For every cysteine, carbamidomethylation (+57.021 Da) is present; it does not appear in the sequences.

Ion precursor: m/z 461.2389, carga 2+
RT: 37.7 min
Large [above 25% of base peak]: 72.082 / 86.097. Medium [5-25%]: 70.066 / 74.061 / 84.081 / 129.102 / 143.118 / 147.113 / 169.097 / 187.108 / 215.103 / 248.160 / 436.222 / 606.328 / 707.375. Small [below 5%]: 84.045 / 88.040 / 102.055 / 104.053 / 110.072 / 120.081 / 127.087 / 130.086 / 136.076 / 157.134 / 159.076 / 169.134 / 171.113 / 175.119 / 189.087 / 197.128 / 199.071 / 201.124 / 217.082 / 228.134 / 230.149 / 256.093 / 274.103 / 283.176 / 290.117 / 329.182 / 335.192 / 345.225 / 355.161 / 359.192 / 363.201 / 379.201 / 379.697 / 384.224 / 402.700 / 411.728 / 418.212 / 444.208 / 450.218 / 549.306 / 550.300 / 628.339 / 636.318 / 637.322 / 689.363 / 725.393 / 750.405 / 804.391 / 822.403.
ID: VN(deam)TGIGMTK
Probability: 99%
Mods: deamidation on N2
Formula: C38H68N10O14S
Intensity explained: 80%
Taxon: Homo sapiens
Neutral mass: 920.463 Da
Fragment ions:
72.082 imm(V)
74.061 imm(T)
84.081 imm(K-17)
86.097 imm(L/I)
104.053 imm(M)
129.102 y1-18
130.086 y1-17
143.118 internal GI-28
147.113 y1
159.076 internal TG
171.113 internal GI
187.108 a2
189.087 internal N(deam)T-28
199.071 internal N(deam)T-18
215.103 b2
217.082 internal N(deam)T
228.134 internal GIG
230.149 y2-18
248.160 y2
256.093 internal N(deam)TG-18
274.103 internal N(deam)TG
290.117 internal GMT
329.182 internal TGIG
355.161 b4-18
379.201 y3
402.700 y8-18(2+)
418.212 y4-18
436.222 y4
549.306 y5
606.328 y6
689.363 y7-18
707.375 y7
804.391 y8-18
822.403 y8

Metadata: Source species: Homo sapiens. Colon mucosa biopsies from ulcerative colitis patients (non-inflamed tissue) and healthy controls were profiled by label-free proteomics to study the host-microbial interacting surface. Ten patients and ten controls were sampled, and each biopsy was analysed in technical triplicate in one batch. Conditions of this sample: material: colon mucosa biopsy (sigmoid); clinical group: ulcerative colitis (non-inflamed tissue); method: nanoLC C18, Q Exactive Plus, positive DDA, label-free. The experiment used HCD for fragmentation.